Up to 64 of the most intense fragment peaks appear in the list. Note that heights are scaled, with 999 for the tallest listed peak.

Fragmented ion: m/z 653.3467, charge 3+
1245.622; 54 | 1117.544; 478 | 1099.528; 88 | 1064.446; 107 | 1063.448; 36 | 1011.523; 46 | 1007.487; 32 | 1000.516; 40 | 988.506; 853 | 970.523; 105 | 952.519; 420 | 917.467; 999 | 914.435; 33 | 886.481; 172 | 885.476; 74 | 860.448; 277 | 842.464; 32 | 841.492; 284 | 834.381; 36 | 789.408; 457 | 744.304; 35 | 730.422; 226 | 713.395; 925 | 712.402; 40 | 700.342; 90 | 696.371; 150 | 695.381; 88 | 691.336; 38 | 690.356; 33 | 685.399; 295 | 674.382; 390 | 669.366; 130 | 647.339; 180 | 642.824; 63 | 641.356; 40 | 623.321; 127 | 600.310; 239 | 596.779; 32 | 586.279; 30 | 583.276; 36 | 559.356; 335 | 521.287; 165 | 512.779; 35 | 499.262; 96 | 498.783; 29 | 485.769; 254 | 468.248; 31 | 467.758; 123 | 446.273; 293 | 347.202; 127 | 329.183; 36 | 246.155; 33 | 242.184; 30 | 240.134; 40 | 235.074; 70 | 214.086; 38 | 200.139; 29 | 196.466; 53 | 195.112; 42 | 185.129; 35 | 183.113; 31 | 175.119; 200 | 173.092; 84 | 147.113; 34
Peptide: QVRDTIKEAGADDIVTAR (99%)
Elemental formula: C81H140N26O30
Explained intensity: 83%
Organism: Sordaria macrospora
Assignments:
m/z 173.092: internal-TA
m/z 175.119: y1
m/z 200.139: a2
m/z 242.184: internal-IK
m/z 246.155: y2
m/z 329.183: y6-NH3²⁺
m/z 347.202: y3
m/z 446.273: y4
m/z 485.769: b8²⁺
m/z 499.262: b4
m/z 512.779: b9-NH3²⁺
m/z 521.287: b9²⁺
m/z 559.356: y5
m/z 583.276: b5-NH3
m/z 600.310: b5
m/z 623.321: y12²⁺
m/z 642.824: b12²⁺
m/z 647.339: p-H2O³⁺
m/z 674.382: y6
m/z 685.399: a6
m/z 691.336: b13-H2O²⁺
m/z 695.381: b6-H2O
m/z 696.371: b6-NH3
m/z 700.342: b13²⁺
m/z 713.395: b6
m/z 789.408: y7
m/z 841.492: b7
m/z 860.448: y8
m/z 917.467: y9
m/z 952.519: b8-H2O
m/z 970.523: b8
m/z 988.506: y10
m/z 1099.528: y11-H2O
m/z 1117.544: y11

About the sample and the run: Organism(s): Sordaria macrospora. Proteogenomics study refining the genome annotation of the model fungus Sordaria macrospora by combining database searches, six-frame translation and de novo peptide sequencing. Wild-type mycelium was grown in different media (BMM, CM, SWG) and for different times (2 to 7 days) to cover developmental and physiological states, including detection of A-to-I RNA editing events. Conditions of this sample: strain: R19027 (wild type); genotype: wild type; genome: PRJNA391581; material: mycelium; time: 7 days; medium: BMM liquid medium; method: trypsin digestion, pH 8. The digestion used trypsin.